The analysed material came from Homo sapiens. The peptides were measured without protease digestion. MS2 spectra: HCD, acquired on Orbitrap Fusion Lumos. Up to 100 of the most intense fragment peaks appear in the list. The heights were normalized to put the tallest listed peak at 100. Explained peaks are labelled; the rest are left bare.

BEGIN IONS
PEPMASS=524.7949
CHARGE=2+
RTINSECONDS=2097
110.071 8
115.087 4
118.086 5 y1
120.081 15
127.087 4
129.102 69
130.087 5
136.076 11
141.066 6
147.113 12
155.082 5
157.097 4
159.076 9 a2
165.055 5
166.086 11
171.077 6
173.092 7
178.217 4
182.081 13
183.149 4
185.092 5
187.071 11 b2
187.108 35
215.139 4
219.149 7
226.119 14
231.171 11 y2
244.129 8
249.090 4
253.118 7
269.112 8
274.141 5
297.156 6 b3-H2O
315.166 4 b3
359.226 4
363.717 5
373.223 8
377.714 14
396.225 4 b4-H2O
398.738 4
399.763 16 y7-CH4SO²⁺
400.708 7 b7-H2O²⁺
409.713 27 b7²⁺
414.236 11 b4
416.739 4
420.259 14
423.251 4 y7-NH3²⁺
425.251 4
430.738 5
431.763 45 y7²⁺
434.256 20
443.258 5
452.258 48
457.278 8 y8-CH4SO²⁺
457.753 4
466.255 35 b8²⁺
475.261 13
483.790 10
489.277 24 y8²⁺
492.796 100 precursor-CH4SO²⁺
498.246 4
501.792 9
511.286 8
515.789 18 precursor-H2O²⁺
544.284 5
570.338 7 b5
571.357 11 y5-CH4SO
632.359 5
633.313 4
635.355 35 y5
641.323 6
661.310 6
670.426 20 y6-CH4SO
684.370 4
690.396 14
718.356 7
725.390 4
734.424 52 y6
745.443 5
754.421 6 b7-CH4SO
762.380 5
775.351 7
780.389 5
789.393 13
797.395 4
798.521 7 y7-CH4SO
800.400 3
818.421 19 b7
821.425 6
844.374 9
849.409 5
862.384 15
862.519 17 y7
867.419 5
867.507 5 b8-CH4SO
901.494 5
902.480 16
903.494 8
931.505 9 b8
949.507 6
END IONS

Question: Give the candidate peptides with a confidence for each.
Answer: ADKVRTM[+15.9949]LV (99%)

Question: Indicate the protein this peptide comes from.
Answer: Eukaryotic translation initiation factor 3 subunit C-like protein (EIF3CL, B5ME19), residues 773 to 781; number of other genes with the same peptide: 1.

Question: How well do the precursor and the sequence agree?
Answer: That is an error of +0.6 ppm, since the calculated m/z is 524.7946.

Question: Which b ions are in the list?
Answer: b2, b3, b4, b5, b7 and b8.

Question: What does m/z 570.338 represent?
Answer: The ion b5 accounts for m/z 570.338: the first 5 residues (ADKVR), charge 1+.